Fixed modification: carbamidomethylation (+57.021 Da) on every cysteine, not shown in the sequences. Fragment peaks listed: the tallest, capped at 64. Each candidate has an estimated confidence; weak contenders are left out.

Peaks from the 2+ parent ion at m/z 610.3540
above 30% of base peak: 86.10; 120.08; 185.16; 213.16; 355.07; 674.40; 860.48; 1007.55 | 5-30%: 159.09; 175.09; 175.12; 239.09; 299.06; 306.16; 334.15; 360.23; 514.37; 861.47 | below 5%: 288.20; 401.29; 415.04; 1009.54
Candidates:
#1 LVFWCLLIR: 0.99
Theoretical neutral mass: 1218.6947 Da; Precursor mass error: -1.0 ppm; Bonds covered: 7 of 8; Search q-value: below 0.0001; Source protein: Uncharacterized protein (PP_1788, Q88LY8); Location: 102-110; Precursor neutral mass: 1218.693 Da; Order not fixed by the main ion series: L1-V2
Annotated peaks: 86.10: imm. L/I, 120.08: imm. F, 159.09: imm. W, 175.12: y1, 185.16: a2, 213.16: b2, 288.20: y2, 306.16: FW-28 internal, 334.15: FW internal, 360.23: b3, 401.29: y3, 514.37: y4, 674.40: y5, 860.48: y6, 1007.55: y7

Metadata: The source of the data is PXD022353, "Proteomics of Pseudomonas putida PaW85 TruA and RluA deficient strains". Species of origin: Pseudomonas putida KT2440. Digestion: trypsin. The mass spectrometer used for acquisition was LTQ Orbitrap XL.